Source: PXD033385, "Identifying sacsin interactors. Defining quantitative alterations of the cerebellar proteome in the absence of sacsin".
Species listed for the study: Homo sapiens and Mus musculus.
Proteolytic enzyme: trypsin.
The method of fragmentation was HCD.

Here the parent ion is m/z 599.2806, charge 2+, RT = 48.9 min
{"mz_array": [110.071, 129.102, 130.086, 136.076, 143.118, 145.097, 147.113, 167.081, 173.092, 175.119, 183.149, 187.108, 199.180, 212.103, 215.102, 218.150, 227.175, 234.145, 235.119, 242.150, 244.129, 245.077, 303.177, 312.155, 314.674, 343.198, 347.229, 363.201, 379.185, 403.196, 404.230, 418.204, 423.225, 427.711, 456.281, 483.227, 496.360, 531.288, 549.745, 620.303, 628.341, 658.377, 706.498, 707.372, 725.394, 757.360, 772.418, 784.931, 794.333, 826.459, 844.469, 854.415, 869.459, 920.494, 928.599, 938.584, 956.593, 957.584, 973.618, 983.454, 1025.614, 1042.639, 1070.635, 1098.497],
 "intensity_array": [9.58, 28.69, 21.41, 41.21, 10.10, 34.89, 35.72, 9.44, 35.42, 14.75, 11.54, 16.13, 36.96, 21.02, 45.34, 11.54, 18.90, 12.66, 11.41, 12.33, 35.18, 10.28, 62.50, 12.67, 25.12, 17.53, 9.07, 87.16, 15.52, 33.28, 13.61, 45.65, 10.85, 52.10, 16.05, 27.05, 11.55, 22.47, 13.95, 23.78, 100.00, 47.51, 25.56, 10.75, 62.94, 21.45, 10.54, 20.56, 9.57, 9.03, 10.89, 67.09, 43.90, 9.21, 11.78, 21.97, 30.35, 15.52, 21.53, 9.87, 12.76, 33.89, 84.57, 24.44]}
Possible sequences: {"VDEPHTDWAK": "99%"}
Calculated mass: 1196.5462 Da | Explained intensity: 25% | Cleavages seen: 8 of 9 | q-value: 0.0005 | Measured neutral mass: 1196.547 Da | Peptide ends: one end was not made by the enzyme | Order not shown by the fragments: T6-D7
Peak assignments: 110.071: Imm-H, 129.102: y1-H2O+, 130.086: y1-NH3+, 147.113: y1+, 187.108: a2+, 215.102: b2+, 218.150: y2+, 379.185: y6++, 404.230: y3+, 427.711: y7++, 483.227: y8-H2O++, 549.745: y9++, 620.303: y5+, 757.360: y6+, 794.333: b7+, 854.415: y7+, 983.454: y8+